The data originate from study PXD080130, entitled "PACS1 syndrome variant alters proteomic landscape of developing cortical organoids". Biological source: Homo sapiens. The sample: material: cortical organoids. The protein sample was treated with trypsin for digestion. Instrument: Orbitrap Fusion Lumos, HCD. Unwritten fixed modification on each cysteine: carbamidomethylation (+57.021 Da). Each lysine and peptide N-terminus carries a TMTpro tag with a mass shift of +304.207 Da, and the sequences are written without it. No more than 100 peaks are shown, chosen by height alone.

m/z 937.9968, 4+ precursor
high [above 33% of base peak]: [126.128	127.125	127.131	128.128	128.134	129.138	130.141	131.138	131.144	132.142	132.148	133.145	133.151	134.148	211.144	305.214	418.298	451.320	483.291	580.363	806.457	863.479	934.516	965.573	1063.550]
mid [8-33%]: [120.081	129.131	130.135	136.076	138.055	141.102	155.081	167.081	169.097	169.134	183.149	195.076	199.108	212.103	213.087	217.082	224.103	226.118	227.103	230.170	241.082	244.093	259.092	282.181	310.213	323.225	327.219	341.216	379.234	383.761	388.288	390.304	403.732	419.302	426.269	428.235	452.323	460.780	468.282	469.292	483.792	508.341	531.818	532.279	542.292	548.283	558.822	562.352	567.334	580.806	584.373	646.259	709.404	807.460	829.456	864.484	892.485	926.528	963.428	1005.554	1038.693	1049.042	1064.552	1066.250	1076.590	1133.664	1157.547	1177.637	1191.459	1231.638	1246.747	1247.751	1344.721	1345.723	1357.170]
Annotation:
* 126.128 = reporter
* 127.125 = reporter
* 127.131 = reporter
* 128.128 = reporter
* 128.134 = reporter
* 129.131 = reporter
* 129.138 = reporter
* 130.135 = reporter
* 130.141 = reporter
* 131.138 = reporter
* 131.144 = reporter
* 132.142 = reporter
* 132.148 = reporter
* 133.145 = reporter
* 133.151 = reporter
* 134.148 = reporter
* 141.102 = internal-PA-CO
* 155.081 = internal-GP
* 169.097 = internal-PA
* 183.149 = internal-PL-CO
* 199.108 = internal-PE-CO
* 211.144 = internal-PL
* 212.103 = internal-NP
* 226.118 = internal-AGP
* 227.103 = internal-PE
* 241.082 = internal-EE-H2O
* 259.092 = internal-EE
* 282.181 = internal-PAL
* 305.214 = intact tag
* 310.213 = internal-PLV
* 379.234 = internal-PALP
* 390.304 = a1
* 403.732 = y4++
* 418.298 = b1
* 419.302 = b1 isotope
* 451.320 = y1
* 452.323 = y1 isotope
* 468.282 = internal-PLVSA
* 562.352 = y2-H2O
* 580.363 = y2
* 580.806 = y9-NH3++
* 584.373 = b3-H3PO4
* 646.259 = internal-PS[+79.9663]PLGN
* 709.404 = y3
* 806.457 = y4
* 807.460 = y4 isotope
* 863.479 = y5
* 864.484 = y5 isotope
* 892.485 = b5
* 934.516 = y6
* 965.573 = b7-H3PO4
* 1005.554 = y7
* 1063.550 = b7
* 1064.552 = b7 isotope
* 1076.590 = y8
* 1133.664 = b9-H3PO4
* 1177.637 = y9
* 1231.638 = b9
* 1246.747 = b10-H3PO4
* 1247.751 = b10-H3PO4 isotope
* 1344.721 = b10
* 1345.723 = b10 isotope
Possible peptides: {"LPS[+79.9663]PLGNPALPLVSAVSNSSQGTTAAAGPEEK": 0.99}
Modifications: phosphorylation on S3
Molecular formula: C148[13C]14H269N38[15N]4O56P
Theoretical neutral mass: 3747.9581 Da
Precursor error: -0.0 ppm
Source protein: Histone-lysine N-methyltransferase PRDM16 (PRDM16, Q9HAZ2)
Residues: 547-578
Neutral mass: 3747.958 Da
Residues whose order the peaks leave open: P2-L5, G6-N7, P8-A9, P11-T23